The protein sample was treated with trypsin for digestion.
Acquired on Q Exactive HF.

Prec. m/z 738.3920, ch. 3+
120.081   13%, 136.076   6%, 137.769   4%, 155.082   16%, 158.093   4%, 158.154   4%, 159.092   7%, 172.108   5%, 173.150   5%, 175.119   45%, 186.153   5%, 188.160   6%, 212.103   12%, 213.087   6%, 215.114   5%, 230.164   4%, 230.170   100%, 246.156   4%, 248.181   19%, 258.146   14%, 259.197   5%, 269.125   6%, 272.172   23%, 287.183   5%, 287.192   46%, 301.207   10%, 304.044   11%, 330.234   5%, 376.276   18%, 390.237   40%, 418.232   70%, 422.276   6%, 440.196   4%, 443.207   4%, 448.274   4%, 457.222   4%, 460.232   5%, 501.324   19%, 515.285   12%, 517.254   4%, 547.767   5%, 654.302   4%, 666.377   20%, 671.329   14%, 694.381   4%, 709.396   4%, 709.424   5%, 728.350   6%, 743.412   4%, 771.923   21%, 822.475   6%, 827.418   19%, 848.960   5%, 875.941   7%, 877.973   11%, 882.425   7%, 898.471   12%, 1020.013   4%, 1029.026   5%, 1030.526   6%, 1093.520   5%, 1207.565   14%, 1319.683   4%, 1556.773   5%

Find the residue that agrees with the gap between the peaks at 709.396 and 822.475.
Between the peaks lies a gap of 113.079, matching leucine or isoleucine (L/I), for which the residue mass is 113.084.

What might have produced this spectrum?
(+229.16)-GMPPPLR(+28.03)GGPGGPGGPGGPMGR (fairly high)

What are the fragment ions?
175.119 (y1); 460.232 (y4); 517.254 (y5); 671.329 (y7); 728.350 (y8); 882.425 (y10); 1093.520 (y13); 1207.565 (y15); 898.471 (y20^2); 287.192 (b1); 418.232 (b2); 515.285 (b3); 709.396 (b5); 822.475 (b6); 666.377 (b12^2); 743.412 (b14^2); 771.923 (b15^2); 848.960 (b17^2); 158.093 (y1-NH3); 215.114 (y2-NH3); 443.207 (y4-NH3); 654.302 (y7-NH3); 259.197 (a1); 390.237 (a2); 155.082 (int(GP)); 212.103 (int(GGP)); 269.125 (int(GGPG)); 440.196 (int(PGGPM)); 230.170 (whole tag)

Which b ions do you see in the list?
b1, b2, b3, b5, b6, b12, b14, b15 and b17.

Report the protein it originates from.
RNA-binding protein EWS (Ewsr1, Q61545), residues 464 to 485.